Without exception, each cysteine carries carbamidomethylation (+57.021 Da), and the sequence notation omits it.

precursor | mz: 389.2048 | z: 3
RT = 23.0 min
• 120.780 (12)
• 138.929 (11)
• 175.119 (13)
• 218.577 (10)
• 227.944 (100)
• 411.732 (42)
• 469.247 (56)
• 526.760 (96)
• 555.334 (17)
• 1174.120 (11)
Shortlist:
* LDDSYRLQR, 99%
Formula: C49H80N16O17
Precursor mass error: +3.3 ppm
Matched intensity: 60%
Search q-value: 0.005
Protein: Spectrin alpha chain, non-erythrocytic 1 (Sptan1, P16546)
Annotated peaks: 175.12: y(1); 411.73: y(6)^2; 469.25: y(7)^2; 526.76: y(8)^2; 555.33: y(4)-17

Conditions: Organisms in this study: Mus musculus and Heterocephalus glaber. The sample: extract: in-gel tryptic digest. Proteolysis was carried out with trypsin. Recorded with HCD fragmentation (instrument: Orbitrap Exploris 480).